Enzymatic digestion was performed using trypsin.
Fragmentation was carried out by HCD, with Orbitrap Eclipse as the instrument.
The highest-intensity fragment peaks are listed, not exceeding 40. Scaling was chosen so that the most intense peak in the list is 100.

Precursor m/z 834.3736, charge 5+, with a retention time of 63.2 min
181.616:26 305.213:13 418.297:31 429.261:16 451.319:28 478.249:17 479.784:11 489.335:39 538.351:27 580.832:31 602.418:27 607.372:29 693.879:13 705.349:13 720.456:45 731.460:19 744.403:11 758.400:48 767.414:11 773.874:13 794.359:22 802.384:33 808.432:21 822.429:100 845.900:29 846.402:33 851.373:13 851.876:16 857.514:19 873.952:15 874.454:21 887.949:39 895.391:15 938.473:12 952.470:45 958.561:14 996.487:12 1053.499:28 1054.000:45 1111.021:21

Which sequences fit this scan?
[TMTpro]-IALESEGRPEEQMESDNC[Carbamidomethyl]SGGDDDWTHLS[Phospho]SK[TMTpro]
Probability correct: 95%

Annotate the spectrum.
305.21 tag ion; 418.30 b1; 429.26 y5-H3PO4++; 451.32 y1; 478.25 y5++; 479.78 y6-H3PO4++; 489.34 b2; 538.35 y2; 580.83 b8++; 602.42 b3; 607.37 y3-H3PO4; 693.88 b10++; 705.35 y3; 720.46 y4-H3PO4; 731.46 b4; 758.40 b11++; 773.87 y11-H3PO4++; 794.36 y10++; 802.38 y12-H3PO4++; 822.43 b12++; 845.90 y13-H3PO4++; 846.40 y13-H3PO4++ iso1; 851.37 y12++; 851.88 y12++ iso1; 857.51 y5-H3PO4; 887.95 b13++; 938.47 y5-NH3; 952.47 b14++; 958.56 y6-H3PO4; 1053.50 b16++; 1054.00 b16++ iso1